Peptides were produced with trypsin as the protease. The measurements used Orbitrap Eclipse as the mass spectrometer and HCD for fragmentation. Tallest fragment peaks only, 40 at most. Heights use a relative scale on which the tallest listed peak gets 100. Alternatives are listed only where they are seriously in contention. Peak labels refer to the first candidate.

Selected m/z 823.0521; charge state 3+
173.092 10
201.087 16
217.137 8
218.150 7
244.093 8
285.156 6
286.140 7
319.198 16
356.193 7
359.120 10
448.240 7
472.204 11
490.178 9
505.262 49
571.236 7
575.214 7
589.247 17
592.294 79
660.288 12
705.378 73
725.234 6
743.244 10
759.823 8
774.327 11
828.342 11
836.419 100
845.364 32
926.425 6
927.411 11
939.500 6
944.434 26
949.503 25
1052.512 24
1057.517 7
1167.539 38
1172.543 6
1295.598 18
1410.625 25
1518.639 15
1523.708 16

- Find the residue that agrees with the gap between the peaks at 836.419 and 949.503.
  Peak-to-peak difference 113.084; matches leucine or isoleucine (L/I), residue mass 113.084.

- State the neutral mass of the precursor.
  With 1.00728 as the proton mass, (m/z − 1.00728) × 3 = 2466.134 Da.

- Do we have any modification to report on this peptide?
  No, nothing to report.

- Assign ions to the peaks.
  218.150 -> y2 +AK | 319.198 -> y3 +T | 448.240 -> y4 +E | 505.262 -> y5 +G | 592.294 -> y6 +S | 705.378 -> y7 +L | 836.419 -> y8 +M | 949.503 -> y9 +I | 1052.512 -> y10 +C | 1167.539 -> y11 +D | 1295.598 -> y13 +GA | 1410.625 -> y14 +D | 1523.708 -> y15 +L | 201.087 -> b2 +AE | 490.178 -> b5 +SSD | 589.247 -> b6 +V | 660.288 -> b7 +A | 774.327 -> b8 +N | 845.364 -> b9 +A | 944.434 -> b10 +V | 1057.517 -> b11 +L | 1172.543 -> b12 +D | 1518.639 -> b16 | 571.236 -> b6-H2O | 828.342 -> b9-NH3 | 926.425 -> b10-H2O | 927.411 -> b10-NH3 | 173.092 -> a2 | 244.093 -> internal DGA | 285.156 -> internal VAN | 286.140 -> internal DVA | 356.193 -> internal VANA | 359.120 -> internal DGAD

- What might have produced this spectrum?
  {"AESSDVANAVLDGADCIMLSGETAK": "99%"}

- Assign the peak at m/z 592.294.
  m/z 592.294 represents y6, namely the last 6 residues (SGETAK), charge 1+.

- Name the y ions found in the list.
  y2, y3, y4, y5, y6, y7, y8, y9, y10, y11, y13, y14 and y15.

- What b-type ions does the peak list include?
  b2, b5, b6, b7, b8, b9, b10, b11, b12 and b16.

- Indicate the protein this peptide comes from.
  Pyruvate kinase (H671_4g13041, A0A098KXC0), residues 476 to 500 (other genes whose proteins hold it: 2).